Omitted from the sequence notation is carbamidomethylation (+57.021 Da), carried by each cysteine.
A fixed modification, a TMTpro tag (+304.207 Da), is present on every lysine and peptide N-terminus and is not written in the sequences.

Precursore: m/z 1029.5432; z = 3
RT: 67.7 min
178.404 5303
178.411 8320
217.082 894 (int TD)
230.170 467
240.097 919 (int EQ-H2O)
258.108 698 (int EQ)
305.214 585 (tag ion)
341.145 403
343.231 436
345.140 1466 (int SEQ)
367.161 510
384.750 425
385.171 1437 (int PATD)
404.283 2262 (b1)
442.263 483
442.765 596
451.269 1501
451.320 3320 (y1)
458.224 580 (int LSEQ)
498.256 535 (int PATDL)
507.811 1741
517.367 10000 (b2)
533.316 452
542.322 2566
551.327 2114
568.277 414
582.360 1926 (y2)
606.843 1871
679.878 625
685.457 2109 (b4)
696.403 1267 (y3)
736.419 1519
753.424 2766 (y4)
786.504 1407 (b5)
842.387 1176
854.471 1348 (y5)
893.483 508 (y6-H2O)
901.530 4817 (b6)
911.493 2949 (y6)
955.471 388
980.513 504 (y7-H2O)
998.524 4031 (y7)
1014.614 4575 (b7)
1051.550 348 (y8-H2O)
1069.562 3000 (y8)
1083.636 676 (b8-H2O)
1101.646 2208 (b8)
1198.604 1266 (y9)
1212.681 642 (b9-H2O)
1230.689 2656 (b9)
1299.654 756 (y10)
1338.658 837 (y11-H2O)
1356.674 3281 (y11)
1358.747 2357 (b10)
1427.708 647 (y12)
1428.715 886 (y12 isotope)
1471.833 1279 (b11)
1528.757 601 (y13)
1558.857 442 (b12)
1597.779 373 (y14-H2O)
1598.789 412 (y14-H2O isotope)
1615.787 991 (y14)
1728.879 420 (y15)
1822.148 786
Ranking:
#1 VIPATDLSEQISTAGTEASGTGNMK | secure, 99%
Mods: only the fixed ones; Share of listed intensity explained: 70%; Backbone bonds with an ion: 23 of 24; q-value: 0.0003; Taxon: Homo sapiens; Order taken from the database: P3-A4

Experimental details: Sampled organism(s): Homo sapiens. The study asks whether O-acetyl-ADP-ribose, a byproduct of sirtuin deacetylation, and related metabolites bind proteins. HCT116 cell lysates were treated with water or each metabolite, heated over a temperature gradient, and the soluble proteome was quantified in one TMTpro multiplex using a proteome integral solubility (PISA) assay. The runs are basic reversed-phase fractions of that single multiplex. Recorded for this sample: strain: HCT116; material: cell lysate; extract: soluble fraction after 48-58 °C heat gradient; multiplexed treatments: water control, O-acetyl-ADP-ribose, ADP-ribose, nicotinamide, NAD, AMP (1 mM each). Protease used: trypsin. MS/MS on Orbitrap Fusion Lumos, fragmentation by HCD.